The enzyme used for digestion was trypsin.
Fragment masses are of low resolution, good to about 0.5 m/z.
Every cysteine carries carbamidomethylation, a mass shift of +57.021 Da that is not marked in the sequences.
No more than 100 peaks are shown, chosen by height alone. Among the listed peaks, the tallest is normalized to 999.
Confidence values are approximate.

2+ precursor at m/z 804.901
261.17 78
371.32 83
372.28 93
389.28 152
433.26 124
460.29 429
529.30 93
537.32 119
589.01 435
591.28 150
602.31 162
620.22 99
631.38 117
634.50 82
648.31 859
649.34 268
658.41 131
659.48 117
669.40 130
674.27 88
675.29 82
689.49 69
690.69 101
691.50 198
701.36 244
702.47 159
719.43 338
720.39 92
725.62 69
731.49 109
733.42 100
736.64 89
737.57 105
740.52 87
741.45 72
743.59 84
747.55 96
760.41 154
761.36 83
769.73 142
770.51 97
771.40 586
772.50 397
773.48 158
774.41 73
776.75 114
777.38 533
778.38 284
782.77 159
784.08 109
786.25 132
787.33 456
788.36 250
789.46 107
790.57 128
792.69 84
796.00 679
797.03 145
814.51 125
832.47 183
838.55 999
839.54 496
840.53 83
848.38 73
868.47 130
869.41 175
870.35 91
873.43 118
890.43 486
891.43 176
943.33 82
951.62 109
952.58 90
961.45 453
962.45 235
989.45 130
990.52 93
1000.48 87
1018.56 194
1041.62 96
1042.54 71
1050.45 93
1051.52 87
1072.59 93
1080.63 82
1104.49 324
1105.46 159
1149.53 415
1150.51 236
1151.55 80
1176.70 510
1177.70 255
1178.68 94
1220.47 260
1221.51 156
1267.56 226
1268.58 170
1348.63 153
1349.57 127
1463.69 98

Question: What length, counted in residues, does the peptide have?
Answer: 14 amino acid residues.

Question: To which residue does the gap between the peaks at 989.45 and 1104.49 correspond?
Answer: The gap equals 115.04 and corresponds to aspartate (D), which has a residue mass of 115.03.

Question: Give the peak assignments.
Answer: 261.17 y(2) +NK, 460.29 y(4) +AQ, 591.28 y(5) +M, 648.31 y(6) +G, 777.38 y(7) +E, 890.43 y(8) +L, 989.45 y(9) +V, 1104.49 y(10) +D, 1267.56 y(11) +Y, 634.50 y(11)^2, 740.52 y(13)^2 +VI, 620.22 b(5), 719.43 b(6) +V, 832.47 b(7) +L, 961.45 b(8) +E, 1018.56 b(9) +G, 1149.53 b(10) +M, 1220.47 b(11) +A, 1348.63 b(12) +Q, 873.43 y(8)-NH3, 602.31 b(5)-H2O, 701.36 b(6)-H2O, 814.51 b(7)-H2O, 1000.48 b(9)-H2O, 389.28 y(3) or y(7)^2, 796.00 precursor-H2O^2, 649.34 y(6)+i, 720.39 b(6)+i, 778.38 y(7)+i, 891.43 y(8)+i, 962.45 b(8)+i, 990.52 y(9)+i, 1105.46 y(10)+i, 1150.51 b(10)+i, 1221.51 b(11)+i, 1268.58 y(11)+i, 1349.57 b(12)+i

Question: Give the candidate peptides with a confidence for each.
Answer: EVIYDVLEGMAQNK
Est. probability: 0.99
Other possibilities: none

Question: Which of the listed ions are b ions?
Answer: b5, b6, b7, b8, b9, b10, b11 and b12.

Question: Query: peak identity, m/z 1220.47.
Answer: m/z 1220.47 is due to b(11), that is, the first 11 residues (EVIYDVLEGMA), charge 1+.

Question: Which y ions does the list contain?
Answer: y2, y4, y5, y6, y7, y8, y9, y10, y11 and y13.

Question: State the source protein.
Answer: beta-N-acetylhexosaminidase (A0A8W8JUC7), residues 430 to 443; it is shared, with other genes numbering 1.